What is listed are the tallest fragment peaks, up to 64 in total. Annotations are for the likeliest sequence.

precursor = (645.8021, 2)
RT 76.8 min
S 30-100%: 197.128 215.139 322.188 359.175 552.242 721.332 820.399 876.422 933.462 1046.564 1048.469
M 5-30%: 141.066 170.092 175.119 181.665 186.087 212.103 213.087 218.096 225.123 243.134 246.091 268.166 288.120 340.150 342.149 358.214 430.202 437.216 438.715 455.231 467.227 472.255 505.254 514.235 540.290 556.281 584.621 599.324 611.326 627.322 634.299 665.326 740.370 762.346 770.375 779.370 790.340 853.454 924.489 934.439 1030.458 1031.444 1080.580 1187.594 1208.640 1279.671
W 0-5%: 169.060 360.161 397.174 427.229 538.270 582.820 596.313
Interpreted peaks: 175.119 = y1 +R, 322.188 = y2 +F, 437.216 = y3 +D, 552.242 = y4 +D, 665.326 = y5 +I, 779.370 = y6 +N, 876.422 = y7 +P, 438.715 = y7^2, 467.227 = y8^2 +G, 1048.469 = y9 +D, 243.134 = b2 +EL, 762.346 = y6-NH3, 430.202 = y7-NH3^2, 1030.458 = y9-H2O, 1031.444 = y9-NH3, 225.123 = b2-H2O, 340.150 = b3-H2O, 397.174 = b4-H2O, 215.139 = a2
Possible sequences:
  ELDGPNIDDFR	near certain, 99%
Mods: none
Precursor error: +0.7 ppm
Share of listed intensity explained: 39%
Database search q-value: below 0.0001
Source protein: DNA topoisomerase 1 (topA, P9WG49)
Position in protein: 408-418
Measured neutral mass: 1289.590 Da
Order not fixed by the main ion series: E1-L2
Probably mixed in: ANPDMEAQGVAIEAHLDR, 3+, precursor 646.31. Ions: 186.087 = b2, 540.290 = y4, 611.326 = y5, 740.370 = y6, 853.454 = y7, 924.489 = y8, 1080.580 = y10, 1208.640 = y11, 1279.671 = y12

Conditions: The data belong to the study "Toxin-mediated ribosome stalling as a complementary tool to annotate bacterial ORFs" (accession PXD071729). The sample was sourced from Mycobacterium tuberculosis H37Rv. Proteins were digested with trypsin. Which instrument? Orbitrap Eclipse.